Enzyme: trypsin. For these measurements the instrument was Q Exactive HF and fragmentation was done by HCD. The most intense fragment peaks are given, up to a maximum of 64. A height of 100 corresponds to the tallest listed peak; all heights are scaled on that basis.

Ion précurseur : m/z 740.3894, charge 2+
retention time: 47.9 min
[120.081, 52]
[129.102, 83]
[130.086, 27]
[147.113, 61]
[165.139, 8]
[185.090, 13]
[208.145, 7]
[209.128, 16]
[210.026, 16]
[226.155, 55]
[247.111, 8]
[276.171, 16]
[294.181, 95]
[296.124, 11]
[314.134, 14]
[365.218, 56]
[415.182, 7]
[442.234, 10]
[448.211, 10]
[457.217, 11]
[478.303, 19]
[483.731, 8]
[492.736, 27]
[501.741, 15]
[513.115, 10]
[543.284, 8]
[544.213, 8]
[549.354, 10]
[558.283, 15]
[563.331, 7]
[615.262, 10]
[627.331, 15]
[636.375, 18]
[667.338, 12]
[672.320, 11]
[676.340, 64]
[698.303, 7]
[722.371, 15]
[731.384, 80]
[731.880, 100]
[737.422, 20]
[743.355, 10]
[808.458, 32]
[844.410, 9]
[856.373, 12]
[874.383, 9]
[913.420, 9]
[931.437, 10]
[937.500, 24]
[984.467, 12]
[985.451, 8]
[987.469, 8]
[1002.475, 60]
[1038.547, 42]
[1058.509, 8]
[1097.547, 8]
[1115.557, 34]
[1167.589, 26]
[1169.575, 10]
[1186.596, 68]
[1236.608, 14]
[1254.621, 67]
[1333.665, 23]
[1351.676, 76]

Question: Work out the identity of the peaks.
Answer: {"y1 +K": 147.113, "y2 +F": 294.181, "y3 +A": 365.218, "y4 +L": 478.303, "y6 +SA": 636.375, "y7 +T": 737.422, "y8 +A": 808.458, "y9 +E": 937.500, "y10 +T": 1038.547, "y11 +E": 1167.589, "y12 +S": 1254.621, "y13 +P": 1351.676, "y13^2": 676.340, "b2 +KP": 226.155, "b4 +SE": 442.234, "b6 +TE": 672.320, "b7 +A": 743.355, "b8 +T": 844.410, "b9 +S": 931.437, "b10 +A": 1002.475, "b10^2": 501.741, "b11 +L": 1115.557, "b11^2": 558.283, "b12 +A": 1186.596, "b13 +F": 1333.665, "b13^2": 667.338, "y1-18": 129.102, "y1-17": 130.086, "y2-18": 276.171, "y12-18": 1236.608, "b2-18": 208.145, "b2-17": 209.128, "b9-18": 913.420, "b9-18^2": 457.217, "b10-18": 984.467, "b10-17": 985.451, "b10-18^2": 492.736, "b11-18": 1097.547, "b12-17": 1169.575, "precursor-18^2": 731.384, "precursor-17^2": 731.880, "internal PS": 185.090, "internal PSE-18": 296.124, "internal PSE": 314.134, "internal PSET": 415.182, "internal PSETEA": 615.262, "Imm-F": 120.081}

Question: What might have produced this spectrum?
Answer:
1) KPSETEATSALAFK - 99%

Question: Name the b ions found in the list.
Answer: b2, b4, b6, b7, b8, b9, b10, b11, b12 and b13.

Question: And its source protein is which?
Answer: Elongation factor G (fusA, D8E063), residues 305 to 318.